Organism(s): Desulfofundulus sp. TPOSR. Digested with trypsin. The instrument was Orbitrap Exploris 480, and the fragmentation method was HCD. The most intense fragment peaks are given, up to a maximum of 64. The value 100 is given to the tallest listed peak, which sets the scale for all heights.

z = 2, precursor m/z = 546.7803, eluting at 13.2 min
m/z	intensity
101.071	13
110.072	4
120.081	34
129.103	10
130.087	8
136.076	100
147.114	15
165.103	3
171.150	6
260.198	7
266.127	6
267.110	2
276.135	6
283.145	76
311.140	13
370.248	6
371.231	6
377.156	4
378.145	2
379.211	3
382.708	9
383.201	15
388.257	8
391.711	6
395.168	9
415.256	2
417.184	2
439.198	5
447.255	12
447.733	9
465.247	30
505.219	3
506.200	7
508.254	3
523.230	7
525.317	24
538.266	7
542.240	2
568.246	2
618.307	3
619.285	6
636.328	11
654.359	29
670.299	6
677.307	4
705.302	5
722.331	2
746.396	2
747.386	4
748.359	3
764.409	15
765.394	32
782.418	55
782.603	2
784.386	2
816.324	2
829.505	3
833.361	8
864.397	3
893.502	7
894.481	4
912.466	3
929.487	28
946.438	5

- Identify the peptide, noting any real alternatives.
  YFQEHQLK
ID confidence: 99%

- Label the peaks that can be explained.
  y1 147.114, y2 260.198, y3 388.257, y4 525.317, y5 654.359, y6 782.418, y6++ 391.711, y7 929.487, y7++ 465.247, b2 311.140, b3 439.198, b4 568.246, b5 705.302, b6 833.361, b6++ 417.184, b7 946.438, y1-H2O 129.103, y1-NH3 130.087, y3-H2O 370.248, y3-NH3 371.231, y6-H2O 764.409, y6-NH3 765.394, y6-H2O++ 382.708, y6-NH3++ 383.201, y7-NH3 912.466, a2 283.145, a5 677.307, parent-NH3++ 538.266, int. HQ 266.127, int. EH 267.110, int. FQ 276.135, int. QEH-H2O 377.156, int. HQL 379.211, int. QEH 395.168, int. EHQL 508.254, int. QEHQ 523.230, int. FQEH 542.240, Q immonium 101.071, H immonium 110.072, F immonium 120.081, Y immonium 136.076

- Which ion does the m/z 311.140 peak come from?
  The ion observed at m/z 311.140 is b2. It represents the first 2 residues (YF), charge 1+.

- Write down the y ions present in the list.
  y1, y2, y3, y4, y5, y6 and y7.

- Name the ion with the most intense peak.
  That's Y immonium at m/z 136.076, in other words the immonium ion of tyrosine.

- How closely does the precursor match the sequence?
  Theoretical m/z = 546.7773, thus error = +5.5 ppm.